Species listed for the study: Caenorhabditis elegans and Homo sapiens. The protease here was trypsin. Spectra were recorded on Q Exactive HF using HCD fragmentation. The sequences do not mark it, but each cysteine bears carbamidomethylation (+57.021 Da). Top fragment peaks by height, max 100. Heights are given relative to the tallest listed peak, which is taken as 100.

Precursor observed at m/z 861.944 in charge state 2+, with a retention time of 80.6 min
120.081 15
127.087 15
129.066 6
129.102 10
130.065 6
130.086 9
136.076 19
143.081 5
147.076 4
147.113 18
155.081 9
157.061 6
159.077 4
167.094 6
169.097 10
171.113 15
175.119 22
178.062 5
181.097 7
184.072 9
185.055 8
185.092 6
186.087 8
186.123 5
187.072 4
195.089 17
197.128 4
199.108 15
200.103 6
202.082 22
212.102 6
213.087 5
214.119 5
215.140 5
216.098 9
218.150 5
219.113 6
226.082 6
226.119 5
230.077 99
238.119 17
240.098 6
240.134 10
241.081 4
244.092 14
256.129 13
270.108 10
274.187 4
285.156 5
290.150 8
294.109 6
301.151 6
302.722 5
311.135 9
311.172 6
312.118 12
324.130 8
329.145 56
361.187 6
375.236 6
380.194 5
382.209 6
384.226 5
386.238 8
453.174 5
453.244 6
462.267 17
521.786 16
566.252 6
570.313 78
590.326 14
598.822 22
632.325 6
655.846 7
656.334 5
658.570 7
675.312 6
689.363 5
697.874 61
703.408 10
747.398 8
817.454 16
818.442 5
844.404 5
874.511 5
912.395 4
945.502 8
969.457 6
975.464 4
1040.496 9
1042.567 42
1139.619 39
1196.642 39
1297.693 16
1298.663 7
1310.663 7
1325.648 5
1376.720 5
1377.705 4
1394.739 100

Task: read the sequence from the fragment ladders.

The neutral mass calculated from the precursor m/z 861.944 and charge 2+ is 1721.873 Da.

y series, C-terminal residue first, counted from water plus a proton (19.018):
y1 175.119: +156.101 = R
y2 274.187: +99.068 = V
y3 375.236: +101.049 = T
y4 462.267: +87.031 = S
y5 590.326: +128.059 = Q
y6 703.408: +113.082 = L/I
y7 817.454: +114.046 = N
y9 1042.567: +225.113 = possibly P + Q (order not shown)
y10 1139.619: +97.052 = P
y11 1196.642: +57.023 = G
y12 1297.693: +101.051 = T
y13 1394.739: +97.046 = P
What is left from the last y ion to MH+: 328.14 = a gap, left open

Stepping through the b ions from the N-terminus, beginning from a proton (1.007):
b2 230.077: +229.070 = possibly D + N (order not shown)
b3 329.145: +99.068 = V

Reading, N- to C-terminus: (229.070 Da)VPTGP(225.113 Da)NLQSTVR (unresolved stretches are given as masses). Read L as L or I.

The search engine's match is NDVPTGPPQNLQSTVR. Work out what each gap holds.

229.070 = ND (calculated 229.070)
225.113 = PQ (calculated 225.111)
Whole peptide: calculated 1721.870 Da, measured 1721.873.

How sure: 0.99
Interpreted peaks:
127.087 → int(GP-CO)
155.081 → int(GP)
159.077 → int(TG)
171.113 → int(PT-CO)
175.119 → y(1)+
181.097 → int(PT-H2O)
197.128 → int(VP)
199.108 → int(PT)
202.082 → a(2)+
216.098 → int(QS)
226.119 → int(PQ)
230.077 → b(2)+
238.119 → int(PTG-H2O)
256.129 → int(PTG)
274.187 → y(2)+
301.151 → a(3)+
311.135 → b(3)-H2O+
312.118 → b(3)-NH3+
329.145 → b(3)+
375.236 → y(3)+
380.194 → int(GPPQ)
453.244 → int(PQNL)
462.267 → y(4)+
521.786 → y(9)++
566.252 → b(6)-H2O+
570.313 → y(10)++
590.326 → y(5)+
598.822 → y(11)++
689.363 → y(13)-NH3++
697.874 → y(13)++
703.408 → y(6)+
817.454 → y(7)+
1042.567 → y(9)+
1139.619 → y(10)+
1196.642 → y(11)+
1297.693 → y(12)+
1376.720 → y(13)-H2O+
1377.705 → y(13)-NH3+
1394.739 → y(13)+